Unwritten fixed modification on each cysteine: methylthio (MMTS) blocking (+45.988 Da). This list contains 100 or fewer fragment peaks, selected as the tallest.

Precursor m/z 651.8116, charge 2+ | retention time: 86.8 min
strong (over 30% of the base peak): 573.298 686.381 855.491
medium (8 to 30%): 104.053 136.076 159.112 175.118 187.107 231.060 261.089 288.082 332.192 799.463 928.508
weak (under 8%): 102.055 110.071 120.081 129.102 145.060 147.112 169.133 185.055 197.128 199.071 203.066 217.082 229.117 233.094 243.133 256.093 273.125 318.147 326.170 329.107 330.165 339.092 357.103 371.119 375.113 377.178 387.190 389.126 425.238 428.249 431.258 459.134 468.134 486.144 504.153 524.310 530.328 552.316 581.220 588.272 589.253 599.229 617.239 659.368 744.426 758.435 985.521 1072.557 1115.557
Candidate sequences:
1. DDGSELLPVSDR (99%)
Chemical formula: C53H87N15O23
Theoretical neutral mass: 1301.6099 Da
Explained intensity: 54%
Backbone bonds with an ion: 8 of 11
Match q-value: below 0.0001
Source protein: ATP-dependent 6-phosphofructokinase subunit alpha (PFK1, P16861)
Protein positions: 582-593
Organism: Saccharomyces cerevisiae
Precursor neutral mass: 1301.609 Da
Order taken from the database: P8-V9, S10-D11
Fragment assignments:
mz,ion
102.055,Imm-E
145.060,int GS
169.133,int PV-CO
175.118,y1
197.128,int PV
199.071,int SE-H2O
203.066,a2
217.082,int SE
231.060,b2
243.133,int EL
288.082,b3
330.165,int SEL
357.103,b4-H2O
375.113,b4
377.178,y3
389.126,int DGSE
486.144,b5-H2O
504.153,b5
573.298,y5
599.229,b6-H2O
617.239,b6
686.381,y6
799.463,y7
928.508,y8
1072.557,y10
Probably mixed in: SVMEPVEVVNAK, 2+, precursor 651.34. Ions: y1 147.112, b2 187.107, b3 318.147, y3 332.192, y4 431.258, y5 530.328, y6 659.368, y7 758.435, y8 855.491

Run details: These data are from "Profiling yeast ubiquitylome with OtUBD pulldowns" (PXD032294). Species of origin: Saccharomyces cerevisiae. Recorded for this sample: material: whole cell lysate, affinity pulldown eluate; medium: YPD; time: mid-exponential phase. Enzymatic digestion was performed using trypsin. Source instrument: Q Exactive.